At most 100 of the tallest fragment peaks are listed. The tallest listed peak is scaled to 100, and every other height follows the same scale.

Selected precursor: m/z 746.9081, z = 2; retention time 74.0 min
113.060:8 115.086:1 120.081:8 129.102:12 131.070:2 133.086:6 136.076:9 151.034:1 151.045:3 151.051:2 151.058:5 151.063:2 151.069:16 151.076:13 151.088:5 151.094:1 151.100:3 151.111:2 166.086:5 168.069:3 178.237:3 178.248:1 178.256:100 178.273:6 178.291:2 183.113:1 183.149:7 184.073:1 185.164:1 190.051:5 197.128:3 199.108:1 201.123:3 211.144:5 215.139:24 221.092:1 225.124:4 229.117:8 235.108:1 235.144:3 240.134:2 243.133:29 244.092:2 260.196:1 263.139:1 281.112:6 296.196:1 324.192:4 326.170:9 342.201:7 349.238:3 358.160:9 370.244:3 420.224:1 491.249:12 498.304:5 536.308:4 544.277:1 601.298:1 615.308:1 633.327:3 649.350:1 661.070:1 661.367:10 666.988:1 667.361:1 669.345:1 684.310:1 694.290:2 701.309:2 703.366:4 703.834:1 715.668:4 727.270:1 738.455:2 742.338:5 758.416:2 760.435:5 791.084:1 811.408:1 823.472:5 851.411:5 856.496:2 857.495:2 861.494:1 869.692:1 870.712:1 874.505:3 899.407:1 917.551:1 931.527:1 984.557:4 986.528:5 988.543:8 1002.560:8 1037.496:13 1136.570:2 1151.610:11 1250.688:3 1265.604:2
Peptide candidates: {"ELVYGAKLQPLDF": "99%"}
Chemical formula: C71H109N15O20 | Calculated monoisotopic mass: 1491.7973 Da | Share of listed intensity explained: 33% | Cleavages seen: 9 of 12 | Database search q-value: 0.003 | From protein: Antithrombin-III (SERPINC1, P01008) | Stretches of unproven order: E1-L2, K7-L8, P10-L11
Fragment annotation:
- y1, 166.09
- y2, 281.11
- y4, 491.25
- y8, 931.53
- y9, 988.54
- y10, 1151.61
- y11, 1250.69
- b2, 243.13
- b3, 342.20
- b6, 633.33
- b8, 874.51
- b9, 1002.56
- y5-H2O, 601.30
- b2-H2O, 225.12
- b3-H2O, 324.19
- b5-H2O, 544.28
- b6-H2O, 615.31
- b8-H2O, 856.50
- b9-H2O, 984.56
- a2, 215.14
- internal-PLD, 326.17
- internal-KLQ, 370.24
- internal-YGAK, 420.22
- F immonium, 120.08
- Y immonium, 136.08
- b8-H2O iso1, 857.50

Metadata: Organism of origin: Homo sapiens. Sample details: material: brain tumor tissue; clinical group: medulloblastoma; extract: HLA class II immunoprecipitation (Tü39 and L243). The peptides went into the measurement without being digested by a protease. MS2 spectra: HCD, acquired on Orbitrap Fusion Lumos.